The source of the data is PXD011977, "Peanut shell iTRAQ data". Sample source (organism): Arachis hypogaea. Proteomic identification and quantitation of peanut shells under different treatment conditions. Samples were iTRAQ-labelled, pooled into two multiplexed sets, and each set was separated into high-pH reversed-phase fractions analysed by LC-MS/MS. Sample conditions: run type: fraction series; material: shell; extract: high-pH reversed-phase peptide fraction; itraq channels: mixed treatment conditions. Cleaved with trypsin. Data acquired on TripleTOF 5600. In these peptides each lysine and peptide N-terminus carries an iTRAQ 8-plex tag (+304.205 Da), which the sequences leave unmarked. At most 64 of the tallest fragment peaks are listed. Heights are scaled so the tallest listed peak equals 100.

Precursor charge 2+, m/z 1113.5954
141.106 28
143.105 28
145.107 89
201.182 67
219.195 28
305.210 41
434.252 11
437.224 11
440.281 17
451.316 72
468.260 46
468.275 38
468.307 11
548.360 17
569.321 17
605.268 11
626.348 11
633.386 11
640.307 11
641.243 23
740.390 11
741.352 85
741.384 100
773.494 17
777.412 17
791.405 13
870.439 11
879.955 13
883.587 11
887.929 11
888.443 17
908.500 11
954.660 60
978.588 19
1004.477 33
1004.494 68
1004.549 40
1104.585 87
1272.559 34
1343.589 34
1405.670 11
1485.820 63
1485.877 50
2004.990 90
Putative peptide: YTGDGESEEAKK
Posterior probability: 99%
PTMs: only the fixed ones; Explained intensity: 41%; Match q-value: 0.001; Neutral mass: 2225.176 Da; Order not fixed by the main ion series: G5-E9
Ions assigned:
451.316	y1
954.660	y3
1485.820	y8
879.955	y11^2+
468.275	b1
569.321	b2
626.348	b3
741.384	b4
1272.559	b9
1343.589	b10
888.443	b11^2+
440.281	a1
1104.585	p-H2O^2+
633.386	int EAK
305.210	intact tag